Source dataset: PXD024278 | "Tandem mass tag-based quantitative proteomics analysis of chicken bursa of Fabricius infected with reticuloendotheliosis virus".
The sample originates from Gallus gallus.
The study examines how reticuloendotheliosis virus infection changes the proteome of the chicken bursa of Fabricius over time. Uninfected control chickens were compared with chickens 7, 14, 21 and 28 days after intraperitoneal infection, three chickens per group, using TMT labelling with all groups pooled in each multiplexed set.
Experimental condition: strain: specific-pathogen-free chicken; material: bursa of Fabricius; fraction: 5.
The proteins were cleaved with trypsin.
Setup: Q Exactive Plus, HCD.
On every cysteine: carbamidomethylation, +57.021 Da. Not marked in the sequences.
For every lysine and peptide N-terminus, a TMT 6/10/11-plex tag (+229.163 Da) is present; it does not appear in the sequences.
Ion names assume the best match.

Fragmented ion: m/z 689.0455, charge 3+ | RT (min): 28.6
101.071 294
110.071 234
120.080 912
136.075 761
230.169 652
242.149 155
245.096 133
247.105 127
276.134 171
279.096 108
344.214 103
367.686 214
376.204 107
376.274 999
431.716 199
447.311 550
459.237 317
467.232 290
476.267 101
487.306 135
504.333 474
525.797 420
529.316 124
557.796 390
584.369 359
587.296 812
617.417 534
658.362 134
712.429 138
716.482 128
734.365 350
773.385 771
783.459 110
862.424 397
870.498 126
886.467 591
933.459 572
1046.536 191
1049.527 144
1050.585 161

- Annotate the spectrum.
  101.071,Imm-Q
136.075,Imm-Y
230.169,tag ion
376.274,y1
487.306,y2-17
504.333,y2
529.316,b3
617.417,y3
658.362,b4
716.482,y4
773.385,b5
886.467,b6
1049.527,b7

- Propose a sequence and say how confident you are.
  DLAEDLYDGQVLQK
Conf.: 99%

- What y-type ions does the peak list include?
  y1, y2, y3 and y4.

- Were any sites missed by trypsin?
  Zero.

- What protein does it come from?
  Parvin alpha (PARVA, A0A8V0ZN45), residues 118 to 131.

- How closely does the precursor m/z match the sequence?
  The calculated m/z comes out at 689.0454, for an error of +0.1 ppm.